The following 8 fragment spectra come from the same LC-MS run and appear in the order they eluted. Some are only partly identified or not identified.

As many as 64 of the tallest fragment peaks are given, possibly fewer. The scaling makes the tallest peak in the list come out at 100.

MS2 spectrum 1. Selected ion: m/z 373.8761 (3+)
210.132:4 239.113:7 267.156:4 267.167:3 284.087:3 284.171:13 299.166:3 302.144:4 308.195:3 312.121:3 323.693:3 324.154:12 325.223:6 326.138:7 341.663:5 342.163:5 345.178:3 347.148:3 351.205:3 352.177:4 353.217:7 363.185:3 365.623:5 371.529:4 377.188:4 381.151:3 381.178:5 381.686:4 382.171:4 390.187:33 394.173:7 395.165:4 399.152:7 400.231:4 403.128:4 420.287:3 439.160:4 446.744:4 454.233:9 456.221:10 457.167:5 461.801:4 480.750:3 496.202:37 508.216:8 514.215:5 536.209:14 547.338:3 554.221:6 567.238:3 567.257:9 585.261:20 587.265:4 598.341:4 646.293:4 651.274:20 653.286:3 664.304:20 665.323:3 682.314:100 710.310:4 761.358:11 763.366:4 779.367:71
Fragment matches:
| m/z | ion |
|---|---|
| 284.171 | y2+ +HK |
| 456.221 | y4+ +GD |
| 585.261 | y5+ +E |
| 682.314 | y6+ +P |
| 341.663 | y6++ |
| 779.367 | y7+ +P |
| 390.187 | y7++ |
| 454.233 | y8++ +K |
| 382.171 | y3-NH3+ |
| 567.257 | y5-H2O+ |
| 664.304 | y6-H2O+ |
| 761.358 | y7-H2O+ |
| 381.178 | y7-H2O++ |
| 324.154 | internal PPE |
| 325.223 | internal VKP |
| 399.152 | internal PEGD |
| 496.202 | internal PPEGD |
| 536.209 | internal PEGDH |
Hits:
1) IVKPPEGDHK, 99%
PTMs: none
Formula: C50H82N14O15
Share of listed intensity explained: 65%

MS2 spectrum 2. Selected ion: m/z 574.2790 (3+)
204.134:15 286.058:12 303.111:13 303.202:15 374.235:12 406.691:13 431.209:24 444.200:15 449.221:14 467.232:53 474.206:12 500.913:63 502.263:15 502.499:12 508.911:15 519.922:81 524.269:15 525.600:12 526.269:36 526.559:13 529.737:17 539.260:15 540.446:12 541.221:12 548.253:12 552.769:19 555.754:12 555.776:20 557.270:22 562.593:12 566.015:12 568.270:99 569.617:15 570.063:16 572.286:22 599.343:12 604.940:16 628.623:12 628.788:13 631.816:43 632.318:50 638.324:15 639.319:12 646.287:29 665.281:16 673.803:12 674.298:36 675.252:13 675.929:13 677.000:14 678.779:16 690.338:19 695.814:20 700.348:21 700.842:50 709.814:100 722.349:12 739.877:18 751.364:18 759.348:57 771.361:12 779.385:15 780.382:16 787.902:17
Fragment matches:
| m/z | ion |
|---|---|
| 204.134 | y2+ +GK |
| 303.202 | y3+ +V |
| 374.235 | y4+ +A |
| 524.269 | y12++ |
| 631.816 | y14++ +NT |
| 700.348 | y15++ +H |
| 467.232 | y15+++ |
| 500.913 | y16+++ +T |
| 779.385 | y17++ +G |
| 519.922 | y17+++ |
| 674.298 | b6+ |
| 529.737 | b11++ |
| 709.814 | b15++ |
| 759.348 | b16++ +V |
| 406.691 | b7-H2O++ |
| 665.281 | b14-H2O++ |
| 568.270 | p-H2O+++ |
| 303.111 | internal GGGM |
| 632.318 | y14++ isotope |
Hits:
1) YGTHNTRGGGGMTGAVGK, 90%
PTMs: none
Formula: C70H113N25O24S
Share of listed intensity explained: 50%

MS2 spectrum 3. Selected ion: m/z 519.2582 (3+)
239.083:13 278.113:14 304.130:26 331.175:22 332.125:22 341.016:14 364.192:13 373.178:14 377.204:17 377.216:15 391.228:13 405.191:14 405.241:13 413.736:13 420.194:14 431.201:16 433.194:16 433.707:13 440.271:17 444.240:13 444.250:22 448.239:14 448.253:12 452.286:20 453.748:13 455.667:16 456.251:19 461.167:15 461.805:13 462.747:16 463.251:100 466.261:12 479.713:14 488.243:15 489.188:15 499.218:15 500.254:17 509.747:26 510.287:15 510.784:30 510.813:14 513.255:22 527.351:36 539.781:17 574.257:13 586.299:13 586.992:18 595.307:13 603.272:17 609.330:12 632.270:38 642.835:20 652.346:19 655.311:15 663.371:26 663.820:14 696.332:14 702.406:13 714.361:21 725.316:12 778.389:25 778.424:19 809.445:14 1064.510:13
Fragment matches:
| m/z | ion |
|---|---|
| 463.251 | y5+ |
| 663.371 | y7+ +TV |
| 778.389 | y8+ +D |
| 453.748 | y9++ +K |
| 539.781 | y11++ +AT |
| 714.361 | y14++ +GYE |
| 595.307 | y12-H2O++ |
| 332.125 | b3-NH3+ |
| 461.167 | b4-NH3+ |
| 632.270 | b6-H2O+ |
| 696.332 | b14-H2O++ |
| 513.255 | p-H2O+++ |
Hits:
1) QGYEATKDTVSSAAK, 90%
PTMs: none
Formula: C65H106N18O26
Share of listed intensity explained: 28%

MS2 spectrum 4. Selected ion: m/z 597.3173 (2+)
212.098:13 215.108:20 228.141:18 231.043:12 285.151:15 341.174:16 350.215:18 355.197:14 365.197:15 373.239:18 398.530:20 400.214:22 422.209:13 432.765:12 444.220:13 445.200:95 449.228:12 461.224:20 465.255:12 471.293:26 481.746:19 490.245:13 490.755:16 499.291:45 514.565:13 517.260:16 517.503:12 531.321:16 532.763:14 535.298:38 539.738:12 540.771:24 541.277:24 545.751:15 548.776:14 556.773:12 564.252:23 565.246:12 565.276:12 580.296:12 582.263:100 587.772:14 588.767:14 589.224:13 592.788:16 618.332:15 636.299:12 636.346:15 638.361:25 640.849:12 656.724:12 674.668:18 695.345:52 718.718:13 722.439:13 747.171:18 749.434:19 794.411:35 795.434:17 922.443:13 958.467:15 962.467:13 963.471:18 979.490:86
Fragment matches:
| m/z | ion |
|---|---|
| 582.263 | b4+ |
| 695.345 | b5+ +L |
| 979.490 | b8+ +QGV |
| 490.245 | b8++ |
| 449.228 | b3-H2O+ |
| 564.252 | b4-H2O+ |
| 962.467 | b8-NH3+ |
Hits:
1) YFRDLQGVVP, 40%
2) none of these, 60%

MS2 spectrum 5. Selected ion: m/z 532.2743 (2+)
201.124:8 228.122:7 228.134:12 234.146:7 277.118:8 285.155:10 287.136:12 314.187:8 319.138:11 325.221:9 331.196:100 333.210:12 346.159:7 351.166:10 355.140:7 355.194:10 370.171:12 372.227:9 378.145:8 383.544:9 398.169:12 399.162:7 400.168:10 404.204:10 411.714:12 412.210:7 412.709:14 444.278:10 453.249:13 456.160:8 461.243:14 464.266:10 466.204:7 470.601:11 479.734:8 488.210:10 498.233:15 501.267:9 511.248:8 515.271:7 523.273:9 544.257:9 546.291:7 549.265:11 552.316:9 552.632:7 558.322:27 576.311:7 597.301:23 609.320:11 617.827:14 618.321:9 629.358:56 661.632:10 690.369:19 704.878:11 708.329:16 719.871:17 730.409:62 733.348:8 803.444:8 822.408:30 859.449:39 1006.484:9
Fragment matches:
| m/z | ion |
|---|---|
| 234.146 | y2+ +SK |
| 331.196 | y3+ +P |
| 444.278 | y4+ +L |
| 558.322 | y5+ +N |
| 629.358 | y6+ +A |
| 730.409 | y7+ +T |
| 859.449 | y8+ +E |
| 733.348 | b7+ |
| 488.210 | b5-H2O+ |
| 287.136 | internal TAN |
Hits:
1) GFETANLPSK, 99%
PTMs: none
Formula: C47H74N12O16
Share of listed intensity explained: 36%

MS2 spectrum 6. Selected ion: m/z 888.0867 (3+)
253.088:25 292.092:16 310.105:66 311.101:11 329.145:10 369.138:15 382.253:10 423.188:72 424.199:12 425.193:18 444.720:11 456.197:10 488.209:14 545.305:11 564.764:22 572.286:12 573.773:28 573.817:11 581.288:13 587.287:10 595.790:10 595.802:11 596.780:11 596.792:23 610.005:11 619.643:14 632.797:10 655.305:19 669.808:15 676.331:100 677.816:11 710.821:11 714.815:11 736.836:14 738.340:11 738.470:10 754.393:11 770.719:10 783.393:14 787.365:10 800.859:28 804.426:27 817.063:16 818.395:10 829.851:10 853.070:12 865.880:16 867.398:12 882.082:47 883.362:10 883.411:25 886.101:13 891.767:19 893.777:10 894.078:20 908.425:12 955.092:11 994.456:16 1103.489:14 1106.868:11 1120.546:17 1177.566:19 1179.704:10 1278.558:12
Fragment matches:
| m/z | ion |
|---|---|
| 253.088 | y2+ +SM(+15.99) |
| 310.105 | y3+ +G |
| 423.188 | y4+ +I |
| 676.331 | y7+ +PGV |
| 804.426 | y8+ +K |
| 595.790 | y11++ +QEE |
| 787.365 | y14++ +GYY |
| 573.773 | b11++ |
| 655.305 | b12++ +Y |
| 736.836 | b13++ +Y |
| 800.859 | b14++ +Q |
| 1120.546 | b20++ |
| 292.092 | y3-H2O+ |
| 587.287 | y11-NH3++ |
| 754.393 | b7-H2O+ |
| 564.764 | b11-H2O++ |
| 882.082 | p-H2O+++ |
Hits:
1) ERTLNASSETGYYQEEKPGVIGSM(+15.99), 90%
PTMs: oxidation on M24
Formula: C112H176N30O43S
Share of listed intensity explained: 46%

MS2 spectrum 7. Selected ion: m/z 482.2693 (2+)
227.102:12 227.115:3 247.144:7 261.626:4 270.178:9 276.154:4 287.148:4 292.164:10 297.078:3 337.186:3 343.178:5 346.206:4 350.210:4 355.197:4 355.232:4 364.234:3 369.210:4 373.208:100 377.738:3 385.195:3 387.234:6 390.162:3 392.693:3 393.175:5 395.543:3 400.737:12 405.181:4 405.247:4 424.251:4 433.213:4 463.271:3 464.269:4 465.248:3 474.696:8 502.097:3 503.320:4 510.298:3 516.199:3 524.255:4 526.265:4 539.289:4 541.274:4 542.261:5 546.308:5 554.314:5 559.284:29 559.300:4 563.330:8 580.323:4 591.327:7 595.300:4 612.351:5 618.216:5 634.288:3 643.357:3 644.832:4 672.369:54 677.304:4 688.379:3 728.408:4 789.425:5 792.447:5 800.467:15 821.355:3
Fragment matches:
| m/z | ion |
|---|---|
| 276.154 | y2+ +EK |
| 373.208 | y3+ +P |
| 559.284 | y4+ +W |
| 672.369 | y5+ +L |
| 800.467 | y6+ +K |
| 400.737 | y6++ |
| 292.164 | b2+ +YK |
| 405.247 | b3+ +L |
| 591.327 | b4+ +W |
| 688.379 | b5+ +P |
| 355.197 | y3-H2O+ |
| 541.274 | y4-H2O+ |
| 542.261 | y4-NH3+ |
| 387.234 | b3-H2O+ |
| 563.330 | a4+ |
| 227.102 | internal PE |
| 526.265 | internal LWPE |
Hits:
1) YKLWPEK, 99%
PTMs: none
Formula: C48H70N10O11
Share of listed intensity explained: 60%

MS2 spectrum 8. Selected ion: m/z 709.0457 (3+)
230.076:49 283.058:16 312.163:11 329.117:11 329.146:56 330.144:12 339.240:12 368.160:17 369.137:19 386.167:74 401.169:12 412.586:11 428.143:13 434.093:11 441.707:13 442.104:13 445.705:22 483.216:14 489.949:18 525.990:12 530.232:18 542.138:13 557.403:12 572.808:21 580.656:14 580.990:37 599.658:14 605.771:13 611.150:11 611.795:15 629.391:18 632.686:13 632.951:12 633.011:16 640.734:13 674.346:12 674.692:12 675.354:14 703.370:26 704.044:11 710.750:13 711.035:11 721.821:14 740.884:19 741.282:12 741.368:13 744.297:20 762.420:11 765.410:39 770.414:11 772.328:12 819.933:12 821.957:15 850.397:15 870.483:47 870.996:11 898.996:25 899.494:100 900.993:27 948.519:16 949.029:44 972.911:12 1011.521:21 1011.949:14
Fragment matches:
| m/z | ion |
|---|---|
| 765.410 | y14++ |
| 821.957 | y15++ +L |
| 870.483 | y16++ +P |
| 898.996 | y17++ +G |
| 948.519 | y18++ +V |
| 632.686 | y18+++ |
| 230.076 | b2+ +ND |
| 329.146 | b3+ +V |
| 386.167 | b4+ +G |
| 483.216 | b5+ +P |
| 368.160 | b4-H2O+ |
| 369.137 | b4-NH3+ |
| 703.370 | p-NH3+++ |
| 401.169 | internal DEGV |
Hits:
1) NDVGPLDDEGVTRVGLLDIK, 90%
PTMs: none
Formula: C91H153N25O33
Share of listed intensity explained: 33%

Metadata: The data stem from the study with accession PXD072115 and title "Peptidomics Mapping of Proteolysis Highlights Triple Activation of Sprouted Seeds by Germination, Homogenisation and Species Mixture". Acquisition instrument: timsTOF Pro.